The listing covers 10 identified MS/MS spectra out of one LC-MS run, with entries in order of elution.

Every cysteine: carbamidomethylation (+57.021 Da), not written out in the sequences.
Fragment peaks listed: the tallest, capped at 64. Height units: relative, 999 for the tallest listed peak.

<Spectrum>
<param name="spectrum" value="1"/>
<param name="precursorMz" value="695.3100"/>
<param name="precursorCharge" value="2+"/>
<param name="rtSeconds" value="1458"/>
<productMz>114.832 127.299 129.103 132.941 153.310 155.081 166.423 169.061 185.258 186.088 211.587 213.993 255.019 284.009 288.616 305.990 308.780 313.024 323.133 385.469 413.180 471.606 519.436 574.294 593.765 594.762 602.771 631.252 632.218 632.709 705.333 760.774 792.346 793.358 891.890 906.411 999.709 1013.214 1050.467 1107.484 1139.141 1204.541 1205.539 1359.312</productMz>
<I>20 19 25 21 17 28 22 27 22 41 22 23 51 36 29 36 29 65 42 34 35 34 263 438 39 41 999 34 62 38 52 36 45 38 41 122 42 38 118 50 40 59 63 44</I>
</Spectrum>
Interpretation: ANPGGSNSMPSQSR, 90%
PTMs: none
Molecular formula: C53H88N20O22S
Calculated mass: 1388.6103 Da
Peak labels:
y(5): 574.294
y(6): 705.333
y(8): 906.411
y(10): 1050.467
y(11): 1107.484
y(12): 1204.541
y(12) 2+: 602.771
b(2): 186.088
y(12)-H2O 2+: 593.765
b(2)-NH3: 169.061
b(4)-NH3: 323.133
internal PG: 155.081
internal PGGSN: 413.180
y(12) 13C: 1205.539

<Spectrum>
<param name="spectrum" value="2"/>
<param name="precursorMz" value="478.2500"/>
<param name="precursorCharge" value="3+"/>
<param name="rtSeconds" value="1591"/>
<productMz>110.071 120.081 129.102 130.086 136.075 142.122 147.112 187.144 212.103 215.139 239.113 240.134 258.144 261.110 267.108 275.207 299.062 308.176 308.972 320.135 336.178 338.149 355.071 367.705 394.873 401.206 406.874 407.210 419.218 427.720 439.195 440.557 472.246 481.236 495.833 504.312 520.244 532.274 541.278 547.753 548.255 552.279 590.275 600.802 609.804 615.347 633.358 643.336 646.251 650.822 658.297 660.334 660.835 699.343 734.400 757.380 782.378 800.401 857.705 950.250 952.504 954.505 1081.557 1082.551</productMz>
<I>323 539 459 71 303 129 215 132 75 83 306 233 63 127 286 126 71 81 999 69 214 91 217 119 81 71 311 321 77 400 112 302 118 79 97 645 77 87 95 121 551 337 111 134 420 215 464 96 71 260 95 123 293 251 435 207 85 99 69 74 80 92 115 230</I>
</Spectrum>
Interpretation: LTHEAFTETQKK, 99%
PTMs: none
Molecular formula: C63H101N17O21
Calculated mass: 1431.7358 Da
Peak labels:
y(1): 147.112
y(2): 275.207
y(4): 504.312
y(5): 633.358
y(6): 734.400
y(6) 2+: 367.705
y(8): 952.504
y(9): 1081.557
y(9) 2+: 541.278
y(10) 2+: 609.804
y(10) 3+: 406.874
y(11) 2+: 660.334
y(11) 3+: 440.557
b(2): 215.139
b(4): 481.236
b(5): 552.279
b(6): 699.343
b(7): 800.401
y(1)-H2O: 129.102
y(1)-NH3: 130.086
y(5)-H2O: 615.347
y(5)-H2O 2+: 308.176
y(9)-H2O 2+: 532.274
y(10)-H2O 2+: 600.802
b(7)-H2O: 782.378
a(2): 187.144
prec-H2O 3+: 472.246
internal TH: 239.113
internal HE: 267.108
internal THEA: 439.195
imm H: 110.071
imm F: 120.081
y(10) 3+ 13C: 407.210

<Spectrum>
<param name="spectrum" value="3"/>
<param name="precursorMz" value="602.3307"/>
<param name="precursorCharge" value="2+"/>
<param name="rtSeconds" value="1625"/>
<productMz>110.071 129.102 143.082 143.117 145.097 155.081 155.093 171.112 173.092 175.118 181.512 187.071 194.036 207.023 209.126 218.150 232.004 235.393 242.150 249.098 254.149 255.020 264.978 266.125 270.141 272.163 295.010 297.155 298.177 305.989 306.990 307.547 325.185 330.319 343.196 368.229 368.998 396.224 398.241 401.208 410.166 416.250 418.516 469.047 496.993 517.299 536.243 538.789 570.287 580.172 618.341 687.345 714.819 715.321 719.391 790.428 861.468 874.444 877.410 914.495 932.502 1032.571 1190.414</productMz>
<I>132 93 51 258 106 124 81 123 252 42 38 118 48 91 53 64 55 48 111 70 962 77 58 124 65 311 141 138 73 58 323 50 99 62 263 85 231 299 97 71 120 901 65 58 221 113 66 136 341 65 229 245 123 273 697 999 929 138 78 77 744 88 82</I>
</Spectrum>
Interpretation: ATVAAATTTPTAK, 99%
PTMs: none
Molecular formula: C51H90N14O19
Calculated mass: 1202.6507 Da
Peak labels:
y(2): 218.150
y(4): 416.250
y(5): 517.299
y(6): 618.341
y(7): 719.391
y(8): 790.428
y(9): 861.468
y(10): 932.502
b(2): 173.092
b(3): 272.163
b(4): 343.196
y(1)-H2O: 129.102
y(4)-H2O: 398.241
y(10)-H2O: 914.495
b(2)-H2O: 155.081
b(3)-H2O: 254.149
b(4)-H2O: 325.185
b(5)-H2O: 396.224
a(2): 145.097
internal AA: 143.082
internal VA-CO: 143.117
internal VA: 171.112
internal VAA: 242.150

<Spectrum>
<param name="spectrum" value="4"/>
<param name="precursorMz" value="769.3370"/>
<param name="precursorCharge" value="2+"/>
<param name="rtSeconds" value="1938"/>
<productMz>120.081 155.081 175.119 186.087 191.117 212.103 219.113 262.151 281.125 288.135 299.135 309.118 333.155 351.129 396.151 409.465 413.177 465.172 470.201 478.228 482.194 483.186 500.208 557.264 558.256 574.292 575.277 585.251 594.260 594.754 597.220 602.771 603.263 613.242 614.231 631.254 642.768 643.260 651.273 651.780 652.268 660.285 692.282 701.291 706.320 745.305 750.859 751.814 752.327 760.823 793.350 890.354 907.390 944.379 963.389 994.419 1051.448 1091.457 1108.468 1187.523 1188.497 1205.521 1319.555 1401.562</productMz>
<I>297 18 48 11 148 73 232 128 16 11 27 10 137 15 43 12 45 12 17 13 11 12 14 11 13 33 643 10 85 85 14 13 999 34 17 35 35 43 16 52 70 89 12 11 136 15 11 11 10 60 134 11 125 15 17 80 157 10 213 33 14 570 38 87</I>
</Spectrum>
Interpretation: FANPGGSNSMPSQ(deam)SR, 99%
PTMs: deamidation on Q13
Molecular formula: C62H96N20O24S
Calculated mass: 1536.6627 Da
Peak labels:
y(1): 175.119
y(2): 262.151
y(4): 478.228
y(5): 575.277
y(6): 706.320
y(7): 793.350
y(8): 907.390
y(9): 994.419
y(10): 1051.448
y(11): 1108.468
y(12): 1205.521
y(12) 2+: 603.263
y(13): 1319.555
y(13) 2+: 660.285
b(2): 219.113
b(3): 333.155
b(10): 963.389
y(5)-H2O: 557.264
y(5)-NH3: 558.256
y(12)-NH3: 1188.497
y(12)-H2O 2+: 594.260
y(12)-NH3 2+: 594.754
y(13)-H2O 2+: 651.273
b(4)-NH3: 413.177
b(5)-NH3: 470.201
a(2): 191.117
prec-NH3 2+: 760.823
internal PG: 155.081
internal AN: 186.087
internal NP: 212.103
internal PGGS: 299.135
internal PGGSNS: 500.208
imm F: 120.081

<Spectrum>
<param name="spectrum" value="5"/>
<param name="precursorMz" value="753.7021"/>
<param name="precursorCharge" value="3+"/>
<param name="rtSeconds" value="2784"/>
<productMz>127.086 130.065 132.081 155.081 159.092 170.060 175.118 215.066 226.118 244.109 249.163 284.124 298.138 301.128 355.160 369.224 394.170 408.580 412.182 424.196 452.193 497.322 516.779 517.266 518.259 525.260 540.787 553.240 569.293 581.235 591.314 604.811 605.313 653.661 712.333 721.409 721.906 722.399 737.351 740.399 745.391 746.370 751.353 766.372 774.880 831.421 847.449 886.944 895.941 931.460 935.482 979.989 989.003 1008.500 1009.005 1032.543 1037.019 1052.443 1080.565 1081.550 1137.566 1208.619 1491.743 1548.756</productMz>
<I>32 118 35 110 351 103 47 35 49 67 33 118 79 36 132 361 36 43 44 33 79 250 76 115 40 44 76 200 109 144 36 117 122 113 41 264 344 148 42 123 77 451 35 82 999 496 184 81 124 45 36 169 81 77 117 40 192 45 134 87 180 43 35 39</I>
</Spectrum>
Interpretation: WGGPAELGPGEAGPGWQDKPPR, 99%
PTMs: none
Molecular formula: C102H147N29O30
Calculated mass: 2258.0869 Da
Peak labels:
y(1): 175.118
y(3): 369.224
y(4): 497.322
y(4) 2+: 249.163
y(6): 740.399
y(9): 1080.565
y(9) 2+: 540.787
y(10): 1137.566
y(10) 2+: 569.293
y(11): 1208.619
y(11) 2+: 604.811
y(14): 1491.743
y(14) 2+: 746.370
y(15): 1548.756
y(15) 2+: 774.880
y(16) 2+: 831.421
y(17) 2+: 895.941
y(18) 2+: 931.460
y(19) 2+: 979.989
y(19) 3+: 653.661
y(20) 2+: 1008.500
y(21) 2+: 1037.019
b(2): 244.109
b(3): 301.128
y(6)-H2O: 722.399
y(15)-NH3 2+: 766.372
y(17)-H2O 2+: 886.944
internal GP-CO: 127.086
internal GP: 155.081
internal GPA: 226.118
internal PGE: 284.124
internal PAE: 298.138
internal GPAE: 355.160
internal PGEAG: 412.182
imm W: 159.092
y(11) 2+ 13C: 605.313
y(20) 2+ 13C: 1009.005

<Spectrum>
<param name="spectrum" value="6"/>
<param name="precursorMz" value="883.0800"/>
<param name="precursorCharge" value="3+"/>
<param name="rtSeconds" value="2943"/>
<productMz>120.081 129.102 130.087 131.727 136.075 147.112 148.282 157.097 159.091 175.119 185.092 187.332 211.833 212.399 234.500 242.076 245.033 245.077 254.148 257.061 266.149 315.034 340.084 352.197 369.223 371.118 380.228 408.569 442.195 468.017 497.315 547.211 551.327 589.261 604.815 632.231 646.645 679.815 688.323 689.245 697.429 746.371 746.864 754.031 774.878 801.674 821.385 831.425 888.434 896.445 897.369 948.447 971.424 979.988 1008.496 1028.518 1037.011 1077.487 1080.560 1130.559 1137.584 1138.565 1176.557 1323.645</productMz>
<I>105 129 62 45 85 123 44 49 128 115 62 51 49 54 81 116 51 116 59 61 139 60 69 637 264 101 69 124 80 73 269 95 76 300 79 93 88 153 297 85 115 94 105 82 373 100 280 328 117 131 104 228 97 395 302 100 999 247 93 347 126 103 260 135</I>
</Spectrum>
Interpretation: GSDEWGGPAELGPGEAGPGWQDKPPR, 90%
PTMs: none
Molecular formula: C116H167N33O39
Calculated mass: 2646.2099 Da
Peak labels:
y(1): 175.119
y(3): 369.223
y(4): 497.315
y(9): 1080.560
y(10): 1137.584
y(11) 2+: 604.815
y(14) 2+: 746.371
y(15) 2+: 774.878
y(16) 2+: 831.425
y(19) 2+: 979.988
y(20) 2+: 1008.496
y(21) 2+: 1037.011
b(6): 632.231
b(7): 689.245
y(3)-NH3: 352.197
b(3)-H2O: 242.076
b(4)-H2O: 371.118
internal DE: 245.077
imm W: 159.091

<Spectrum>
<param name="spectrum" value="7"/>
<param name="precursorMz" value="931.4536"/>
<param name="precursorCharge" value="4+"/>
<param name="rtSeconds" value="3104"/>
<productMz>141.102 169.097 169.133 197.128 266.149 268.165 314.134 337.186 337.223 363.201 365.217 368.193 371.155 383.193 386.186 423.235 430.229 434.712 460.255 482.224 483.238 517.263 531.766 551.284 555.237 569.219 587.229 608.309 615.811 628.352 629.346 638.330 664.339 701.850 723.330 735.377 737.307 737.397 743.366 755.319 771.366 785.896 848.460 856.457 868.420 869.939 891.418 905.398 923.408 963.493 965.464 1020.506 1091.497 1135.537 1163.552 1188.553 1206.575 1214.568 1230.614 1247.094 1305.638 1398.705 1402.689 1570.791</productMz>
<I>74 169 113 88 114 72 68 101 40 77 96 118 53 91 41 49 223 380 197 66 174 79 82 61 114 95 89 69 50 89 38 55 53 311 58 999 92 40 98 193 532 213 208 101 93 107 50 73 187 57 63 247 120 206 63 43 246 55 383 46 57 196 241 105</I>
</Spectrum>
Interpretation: PPAVENYPPPPAPAPTDGSEPAPAPVADGDIPSQFTR, 99%
PTMs: none
Molecular formula: C167H248N42O55
Calculated mass: 3721.7900 Da
Peak labels:
y(3): 423.235
y(5): 638.330
y(6): 735.377
y(6) 2+: 368.193
y(7): 848.460
y(8): 963.493
y(9): 1020.506
y(10): 1135.537
y(11): 1206.575
y(12): 1305.638
y(13): 1402.689
y(13) 2+: 701.850
y(15): 1570.791
y(15) 2+: 785.896
y(17) 2+: 869.939
y(25) 2+: 1247.094
b(3): 266.149
b(4): 365.217
b(6): 608.309
b(7): 771.366
b(8): 868.420
b(9): 965.464
b(12): 1230.614
b(14): 1398.705
y(11)-H2O: 1188.553
a(4): 337.223
a(7): 743.366
internal PA-CO: 141.102
internal PA: 169.097
internal PV-CO: 169.133
internal PV: 197.128
internal PAV: 268.165
internal PTD: 314.134
internal PAPA: 337.186
internal PPPA: 363.201
internal PTDG: 371.155
internal PVAD: 383.193
internal PPPPA: 460.255
internal PAPTD: 482.224
internal PAPVAD: 551.284
internal PVADGD: 555.237
internal PTDGSE: 587.229

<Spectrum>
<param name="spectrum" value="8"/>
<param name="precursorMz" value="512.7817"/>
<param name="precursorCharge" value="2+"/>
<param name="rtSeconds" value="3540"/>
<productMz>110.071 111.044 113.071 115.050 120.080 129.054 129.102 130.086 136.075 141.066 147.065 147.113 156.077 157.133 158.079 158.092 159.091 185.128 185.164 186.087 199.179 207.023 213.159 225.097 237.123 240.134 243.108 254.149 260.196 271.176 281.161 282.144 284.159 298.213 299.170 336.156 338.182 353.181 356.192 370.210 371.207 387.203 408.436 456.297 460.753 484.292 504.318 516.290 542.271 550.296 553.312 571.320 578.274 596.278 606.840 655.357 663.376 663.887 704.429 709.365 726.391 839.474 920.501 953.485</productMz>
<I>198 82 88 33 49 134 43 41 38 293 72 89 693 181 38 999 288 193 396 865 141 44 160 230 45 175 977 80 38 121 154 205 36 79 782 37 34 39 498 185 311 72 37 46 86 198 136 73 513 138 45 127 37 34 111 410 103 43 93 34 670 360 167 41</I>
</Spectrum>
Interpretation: NALALWLSH, 99%
PTMs: none
Molecular formula: C48H73N13O12
Calculated mass: 1023.5502 Da
Peak labels:
y(1): 156.077
y(2): 243.108
y(3): 356.192
y(4): 542.271
y(5): 655.357
y(6): 726.391
y(7): 839.474
b(2): 186.087
b(3): 299.170
b(4): 370.210
y(2)-H2O: 225.097
y(3)-H2O: 338.182
b(3)-H2O: 281.161
b(3)-NH3: 282.144
b(4)-NH3: 353.181
a(2): 158.092
a(3): 271.176
internal AL-CO: 157.133
internal AL: 185.128
internal LAL: 298.213
internal ALW: 371.207
internal WLS: 387.203
internal LALW: 484.292
imm H: 110.071
imm W: 159.091

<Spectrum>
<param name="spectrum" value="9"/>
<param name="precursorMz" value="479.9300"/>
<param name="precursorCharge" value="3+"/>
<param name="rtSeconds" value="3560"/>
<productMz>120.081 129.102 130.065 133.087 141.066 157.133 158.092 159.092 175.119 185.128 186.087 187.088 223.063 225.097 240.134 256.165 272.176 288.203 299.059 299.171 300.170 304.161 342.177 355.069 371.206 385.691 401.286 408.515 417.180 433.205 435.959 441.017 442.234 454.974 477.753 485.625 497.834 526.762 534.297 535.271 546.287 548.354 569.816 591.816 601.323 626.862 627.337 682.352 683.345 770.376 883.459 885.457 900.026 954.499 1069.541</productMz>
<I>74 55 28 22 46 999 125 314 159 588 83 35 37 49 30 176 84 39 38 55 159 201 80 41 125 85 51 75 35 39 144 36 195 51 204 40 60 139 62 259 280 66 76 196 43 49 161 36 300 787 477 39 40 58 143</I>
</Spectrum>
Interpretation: ALALWLSHLEER, 90%
PTMs: none
Molecular formula: C66H104N18O18
Calculated mass: 1436.7776 Da
Peak labels:
y(1): 175.119
y(2): 304.161
y(3): 433.205
y(4): 546.287
y(5): 683.345
y(5) 2+: 342.177
y(6): 770.376
y(6) 2+: 385.691
y(7): 883.459
y(7) 2+: 442.234
y(8): 1069.541
y(8) 2+: 535.271
y(9) 2+: 591.816
y(10) 2+: 627.337
b(2): 185.128
b(3): 256.165
y(1)-NH3: 158.092
y(8)-NH3 2+: 526.762
a(2): 157.133
internal SH: 225.097
internal LW-CO: 272.176
internal LW: 300.170
internal ALW: 371.206
imm W: 159.092

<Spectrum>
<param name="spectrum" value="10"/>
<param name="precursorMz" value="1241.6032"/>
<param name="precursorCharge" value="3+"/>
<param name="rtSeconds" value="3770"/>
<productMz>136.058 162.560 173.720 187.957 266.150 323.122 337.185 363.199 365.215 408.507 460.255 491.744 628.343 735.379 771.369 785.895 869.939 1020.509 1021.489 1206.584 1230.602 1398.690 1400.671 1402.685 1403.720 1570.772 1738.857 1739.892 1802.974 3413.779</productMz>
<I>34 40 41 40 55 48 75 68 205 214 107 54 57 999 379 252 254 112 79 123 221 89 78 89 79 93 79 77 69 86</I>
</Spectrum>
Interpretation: PPAVENYPPPPAPAPTDGSEPAPAPVADGDIPSQFTR, 90%
PTMs: none
Molecular formula: C167H248N42O55
Calculated mass: 3721.7900 Da
Peak labels:
y(6): 735.379
y(9): 1020.509
y(11): 1206.584
y(13): 1402.685
y(15): 1570.772
y(15) 2+: 785.895
y(17): 1738.857
y(17) 2+: 869.939
b(3): 266.150
b(4): 365.215
b(7): 771.369
b(12): 1230.602
b(14): 1398.690
internal PAPA: 337.185
internal PPPA: 363.199
internal PPPPA: 460.255

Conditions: The biological material was derived from Homo sapiens. How were the ions fragmented? By HCD.